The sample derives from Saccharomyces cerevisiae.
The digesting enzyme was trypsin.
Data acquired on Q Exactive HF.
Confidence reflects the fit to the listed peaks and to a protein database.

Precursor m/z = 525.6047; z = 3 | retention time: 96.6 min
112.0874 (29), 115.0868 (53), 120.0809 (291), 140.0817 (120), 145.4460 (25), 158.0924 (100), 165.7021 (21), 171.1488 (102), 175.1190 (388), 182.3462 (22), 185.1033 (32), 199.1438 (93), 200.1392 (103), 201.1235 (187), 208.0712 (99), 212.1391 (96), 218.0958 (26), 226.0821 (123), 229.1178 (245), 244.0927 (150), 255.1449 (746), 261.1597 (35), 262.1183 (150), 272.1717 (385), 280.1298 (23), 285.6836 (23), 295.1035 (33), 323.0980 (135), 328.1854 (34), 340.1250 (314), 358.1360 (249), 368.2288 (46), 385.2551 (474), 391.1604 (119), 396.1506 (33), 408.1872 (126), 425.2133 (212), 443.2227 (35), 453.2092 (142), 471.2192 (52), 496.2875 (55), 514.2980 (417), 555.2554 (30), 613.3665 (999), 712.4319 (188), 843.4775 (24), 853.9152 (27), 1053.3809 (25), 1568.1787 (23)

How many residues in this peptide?
Residue count: 13.

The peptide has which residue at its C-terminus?
Arginine, symbol R.

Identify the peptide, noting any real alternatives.
ENNIFNMVVEIPR
Reliability: secure, 99%

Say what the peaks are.
112.0874: immonium R-NH3, 120.0809: immonium F, 158.0924: y1-NH3, 171.1488: VV-CO internal, 175.1190: y1, 199.1438: VV internal, 201.1235: VE-CO internal, 226.0821: b2-H2O, 229.1178: VE internal, 244.0927: b2, 255.1449: y2-NH3, 261.1597: IF internal, 262.1183: FN internal, 272.1717: y2, 328.1854: VVE internal, 340.1250: b3-H2O, 358.1360: b3, 368.2288: y3-NH3, 385.2551: y3, 443.2227: a4, 453.2092: b4-H2O, 471.2192: b4, 496.2875: y4-H2O, 514.2980: y4, 613.3665: y5, 712.4319: y6, 843.4775: y7

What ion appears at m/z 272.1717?
m/z 272.1717 is y2: the last 2 residues (PR), charge 1+.

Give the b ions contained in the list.
b2, b3 and b4.

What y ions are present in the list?
y1, y2, y3, y4, y5, y6 and y7.

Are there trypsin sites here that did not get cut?
No missed cleavages.